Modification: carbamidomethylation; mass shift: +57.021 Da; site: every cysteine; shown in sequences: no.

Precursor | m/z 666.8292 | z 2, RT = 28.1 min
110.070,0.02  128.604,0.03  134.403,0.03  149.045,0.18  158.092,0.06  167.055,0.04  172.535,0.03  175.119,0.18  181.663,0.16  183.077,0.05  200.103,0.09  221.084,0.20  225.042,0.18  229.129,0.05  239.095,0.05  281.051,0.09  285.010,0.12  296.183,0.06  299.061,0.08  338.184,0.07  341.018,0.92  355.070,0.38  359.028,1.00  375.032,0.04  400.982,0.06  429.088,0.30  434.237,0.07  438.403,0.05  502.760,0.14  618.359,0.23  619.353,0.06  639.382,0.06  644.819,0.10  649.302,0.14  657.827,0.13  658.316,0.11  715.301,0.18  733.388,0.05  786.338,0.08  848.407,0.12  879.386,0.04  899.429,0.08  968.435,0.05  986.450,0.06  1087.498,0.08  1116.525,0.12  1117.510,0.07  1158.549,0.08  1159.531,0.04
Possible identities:
#1 AQERDDALSTAR (0.99)
Molecular formula: C52H89N19O22
Monoisotopic mass: 1331.6430 Da
Matched intensity: 30%
Bonds covered: 10 of 11
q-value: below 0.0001
Protein match: Phosphomethylpyrimidine synthase (thiC, P9WG79)
Location: 440-451
Protein's organism: Mycobacterium tuberculosis
Fragment matches: y1-NH3 = 158.092; y1 = 175.119; b2-NH3 = 183.077; b2 = 200.103; y2-NH3 = 229.129; y4 = 434.237; y9²⁺ = 502.760; y6 = 618.359; p-H2O²⁺ = 657.827; p-NH3²⁺ = 658.316; b6 = 715.301; y7 = 733.388; b7 = 786.338; y8 = 848.407; b8 = 899.429; b9-H2O = 968.435; b9 = 986.450; b10 = 1087.498; y10-NH3 = 1116.525; b11 = 1158.549

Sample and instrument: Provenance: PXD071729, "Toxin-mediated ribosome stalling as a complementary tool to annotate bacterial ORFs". The sample analysed here came from Mycobacterium tuberculosis H37Rv. Cultures induced with anhydrotetracycline 36 h, labelled with azidohomoalanine 12 h; newly synthesized proteins captured on alkyne click-chemistry resin, on-column trypsin digestion; label-free LC-MS/MS on Orbitrap Eclipse. Protein digestion was performed with trypsin. The instrument in this experiment was Orbitrap Eclipse.